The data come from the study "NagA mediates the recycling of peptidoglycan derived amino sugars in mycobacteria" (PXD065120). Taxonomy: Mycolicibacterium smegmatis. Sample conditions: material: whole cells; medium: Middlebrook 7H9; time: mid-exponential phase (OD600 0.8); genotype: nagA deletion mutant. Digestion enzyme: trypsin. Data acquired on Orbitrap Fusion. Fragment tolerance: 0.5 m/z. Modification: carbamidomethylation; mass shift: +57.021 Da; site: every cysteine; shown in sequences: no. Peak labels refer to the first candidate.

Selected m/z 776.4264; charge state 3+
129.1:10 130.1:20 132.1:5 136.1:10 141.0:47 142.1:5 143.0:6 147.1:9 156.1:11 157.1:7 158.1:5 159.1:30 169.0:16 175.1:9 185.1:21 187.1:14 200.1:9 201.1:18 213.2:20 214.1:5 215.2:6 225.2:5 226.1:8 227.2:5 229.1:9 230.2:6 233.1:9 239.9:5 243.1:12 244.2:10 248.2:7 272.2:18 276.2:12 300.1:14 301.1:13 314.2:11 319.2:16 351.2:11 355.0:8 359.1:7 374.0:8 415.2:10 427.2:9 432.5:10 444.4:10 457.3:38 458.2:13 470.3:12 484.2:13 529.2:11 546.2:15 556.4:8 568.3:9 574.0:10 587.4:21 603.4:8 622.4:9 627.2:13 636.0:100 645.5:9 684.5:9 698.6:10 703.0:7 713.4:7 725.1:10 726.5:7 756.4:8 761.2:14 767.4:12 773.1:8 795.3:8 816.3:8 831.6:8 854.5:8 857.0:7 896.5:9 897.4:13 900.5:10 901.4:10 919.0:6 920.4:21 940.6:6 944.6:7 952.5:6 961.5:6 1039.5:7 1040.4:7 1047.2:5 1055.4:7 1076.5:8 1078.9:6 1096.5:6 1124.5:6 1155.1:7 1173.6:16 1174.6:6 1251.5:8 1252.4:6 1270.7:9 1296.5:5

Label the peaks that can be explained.
147.1: y1, 319.2: y3, 546.2: y5, 920.4: y8, 1076.5: y10, 1173.6: y11, 587.4: y11++, 1270.7: y12, 636.0: y12++, 185.1: b2, 314.2: b3, 427.2: b4, 816.3: b7, 944.6: b9, 129.1: y1-H2O, 130.1: y1-NH3, 529.2: y5-NH3, 556.4: b5-H2O, 1039.5: b10-H2O, 1174.6: y11 iso1

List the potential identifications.
LAELFIEAGLPPGVFQVVQGDK, confident

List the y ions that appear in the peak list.
y1, y3, y5, y8, y10, y11 and y12.